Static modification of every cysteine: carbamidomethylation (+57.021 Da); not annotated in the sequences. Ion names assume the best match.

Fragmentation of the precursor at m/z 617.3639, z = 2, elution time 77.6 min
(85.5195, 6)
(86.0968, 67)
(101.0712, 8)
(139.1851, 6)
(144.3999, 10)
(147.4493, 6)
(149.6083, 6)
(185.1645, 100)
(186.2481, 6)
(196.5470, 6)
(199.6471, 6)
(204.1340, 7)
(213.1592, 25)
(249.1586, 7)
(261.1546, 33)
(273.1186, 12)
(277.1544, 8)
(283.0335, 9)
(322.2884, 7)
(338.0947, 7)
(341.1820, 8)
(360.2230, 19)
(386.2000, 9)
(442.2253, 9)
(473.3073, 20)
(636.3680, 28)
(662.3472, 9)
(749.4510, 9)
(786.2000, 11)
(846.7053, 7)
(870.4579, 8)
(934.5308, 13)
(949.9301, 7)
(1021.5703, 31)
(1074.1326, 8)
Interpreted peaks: 204.1340 is y2, 261.1546 is y3, 360.2230 is y4, 473.3073 is y5, 636.3680 is y6, 749.4510 is y7, 934.5308 is y9, 1021.5703 is y10, 213.1592 is b2, 185.1645 is a2, 249.1586 is int(IY-CO), 273.1186 is int(SGQ), 277.1544 is int(IY), 386.2000 is int(LSGQ), 86.0968 is Imm-L/I, 101.0712 is Imm-Q
Top candidate: VLSGQIYLVGGK
Est. probability: 0.99
Mods: none; Chemical formula: C57H96N14O16; Explained intensity: 74%; Backbone bonds with an ion: 8 of 11

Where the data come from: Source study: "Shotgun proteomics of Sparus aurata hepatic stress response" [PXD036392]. Species: Sparus aurata. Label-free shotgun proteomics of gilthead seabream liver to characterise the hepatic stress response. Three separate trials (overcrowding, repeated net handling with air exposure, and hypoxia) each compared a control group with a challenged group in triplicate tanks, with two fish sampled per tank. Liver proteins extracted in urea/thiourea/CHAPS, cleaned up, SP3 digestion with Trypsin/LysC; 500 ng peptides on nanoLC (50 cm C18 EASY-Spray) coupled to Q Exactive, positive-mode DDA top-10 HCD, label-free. Digestion protease: trypsin. The spectra were recorded on Q Exactive.